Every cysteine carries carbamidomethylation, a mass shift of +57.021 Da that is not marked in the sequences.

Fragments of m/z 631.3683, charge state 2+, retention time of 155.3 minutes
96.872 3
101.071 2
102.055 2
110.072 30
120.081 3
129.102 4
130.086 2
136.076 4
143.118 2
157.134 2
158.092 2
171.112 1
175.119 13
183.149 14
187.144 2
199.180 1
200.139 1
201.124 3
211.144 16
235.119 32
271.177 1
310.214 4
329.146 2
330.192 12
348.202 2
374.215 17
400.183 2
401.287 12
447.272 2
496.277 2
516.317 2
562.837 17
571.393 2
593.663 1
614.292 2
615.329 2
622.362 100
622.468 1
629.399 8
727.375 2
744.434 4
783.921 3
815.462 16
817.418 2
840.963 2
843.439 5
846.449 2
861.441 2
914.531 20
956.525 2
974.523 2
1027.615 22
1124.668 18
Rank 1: HPLVADLDLIR (confidence 99%)
Monoisotopic mass: 1260.7190 Da
Error: +2.4 ppm
Share of listed intensity explained: 84%
Precursor neutral mass: 1260.722 Da
Marked peaks: 110.072: immonium H | 143.118: VA-CO internal | 158.092: y1-NH3+ | 171.112: VA internal | 175.119: y1+ | 183.149: PL-CO internal | 211.144: PL internal | 235.119: b2+ | 271.177: y2-NH3+ | 310.214: PLV internal | 330.192: b3-H2O+ | 348.202: b3+ | 401.287: y3+ | 447.272: b4+ | 496.277: PLVAD internal | 516.317: y4+ | 562.837: y10++ | 615.329: b6-H2O+ | 622.362: prec-H2O++ | 629.399: y5+ | 815.462: y7+ | 843.439: b8-H2O+ | 861.441: b8+ | 914.531: y8+ | 956.525: b9-H2O+ | 974.523: b9+ | 1027.615: y9+ | 1124.668: y10+

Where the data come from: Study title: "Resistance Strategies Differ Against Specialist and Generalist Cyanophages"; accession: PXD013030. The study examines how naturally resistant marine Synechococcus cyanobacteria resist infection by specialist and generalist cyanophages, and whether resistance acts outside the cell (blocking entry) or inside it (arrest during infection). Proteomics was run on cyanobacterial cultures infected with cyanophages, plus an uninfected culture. enzyme=trypsin. Spectra were acquired by HCD fragmentation; the instrument was Q Exactive.